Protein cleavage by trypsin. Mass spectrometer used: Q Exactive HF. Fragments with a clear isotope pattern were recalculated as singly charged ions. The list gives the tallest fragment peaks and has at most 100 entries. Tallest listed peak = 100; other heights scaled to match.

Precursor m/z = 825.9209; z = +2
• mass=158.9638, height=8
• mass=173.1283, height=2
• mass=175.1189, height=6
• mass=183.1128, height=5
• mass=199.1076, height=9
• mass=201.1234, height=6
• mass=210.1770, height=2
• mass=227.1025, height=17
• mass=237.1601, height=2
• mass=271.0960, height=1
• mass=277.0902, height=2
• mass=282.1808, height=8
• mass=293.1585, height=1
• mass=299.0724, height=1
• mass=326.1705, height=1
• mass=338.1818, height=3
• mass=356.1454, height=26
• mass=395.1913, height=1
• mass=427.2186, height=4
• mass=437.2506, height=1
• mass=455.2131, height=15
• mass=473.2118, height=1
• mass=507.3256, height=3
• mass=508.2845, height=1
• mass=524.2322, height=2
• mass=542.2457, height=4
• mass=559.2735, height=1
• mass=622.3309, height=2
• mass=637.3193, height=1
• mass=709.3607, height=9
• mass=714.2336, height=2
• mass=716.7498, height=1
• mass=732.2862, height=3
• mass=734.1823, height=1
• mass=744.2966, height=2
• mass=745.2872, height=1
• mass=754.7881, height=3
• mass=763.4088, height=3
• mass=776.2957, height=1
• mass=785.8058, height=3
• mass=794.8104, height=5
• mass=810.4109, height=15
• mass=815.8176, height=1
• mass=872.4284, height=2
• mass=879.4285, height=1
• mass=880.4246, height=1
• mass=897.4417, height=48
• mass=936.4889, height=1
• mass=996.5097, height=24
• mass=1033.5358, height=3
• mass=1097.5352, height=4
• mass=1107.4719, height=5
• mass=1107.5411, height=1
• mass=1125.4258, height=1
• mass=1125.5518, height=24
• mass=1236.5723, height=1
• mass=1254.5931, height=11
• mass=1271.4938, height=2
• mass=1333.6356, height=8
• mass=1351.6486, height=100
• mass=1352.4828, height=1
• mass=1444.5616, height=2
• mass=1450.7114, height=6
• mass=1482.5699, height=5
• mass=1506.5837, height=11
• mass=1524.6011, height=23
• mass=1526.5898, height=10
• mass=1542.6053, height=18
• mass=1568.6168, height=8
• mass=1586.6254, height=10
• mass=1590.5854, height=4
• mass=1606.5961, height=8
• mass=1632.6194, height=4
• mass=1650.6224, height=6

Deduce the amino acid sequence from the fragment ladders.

From precursor m/z 825.9209 and charge 2+, the neutral mass comes to 1649.827 Da.

y ladder as read from the C-terminus, with water plus a proton (19.018) as the base:
y1 175.1189: +156.1011 = R
y2 338.1818: +163.0629 = Y
y3 437.2506: +99.0688 = V
y4 508.2845: +71.0339 = A
y5 622.3309: +114.0464 = N
y6 709.3607: +87.0298 = S
y7 810.4109: +101.0502 = T
y8 897.4417: +87.0308 = S
y9 996.5097: +99.0680 = V
y10 1125.5518: +129.0421 = E
y11 1254.5931: +129.0413 = E
y12 1351.6486: +97.0555 = P
y13 1450.7114: +99.0628 = V
What is left from the last y ion to MH+: 200.12 = a gap consistent with L/I + S, or T + V

That gives <gap 200.12>VPEEVSTSNAVYR; these steps do not settle the rest.

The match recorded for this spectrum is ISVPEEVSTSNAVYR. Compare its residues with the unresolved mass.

Gap 200.12 -> IS (200.116)
The whole peptide comes to 1649.826 Da, against 1649.827 measured.

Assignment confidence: firm, 99%
Matched peaks: [(173.1283, "a2"), (175.1189, "y1"), (183.1128, "b2-H2O"), (199.1076, "int(PE-CO)"), (201.1234, "b2"), (227.1025, "int(PE)"), (282.1808, "b3-H2O"), (326.1705, "int(VPE)"), (338.1818, "y2"), (356.1454, "int(PEE)"), (437.2506, "y3"), (455.2131, "int(VPEE)"), (508.2845, "y4"), (542.2457, "int(PEEVS)"), (622.3309, "y5"), (637.3193, "b6-H2O"), (709.3607, "y6"), (810.4109, "y7"), (879.4285, "y8-H2O"), (880.4246, "y8-H2O iso1"), (897.4417, "y8"), (996.5097, "y9"), (1107.5411, "y10-H2O"), (1125.5518, "y10"), (1254.5931, "y11"), (1333.6356, "y12-H2O"), (1351.6486, "y12"), (1450.7114, "y13")]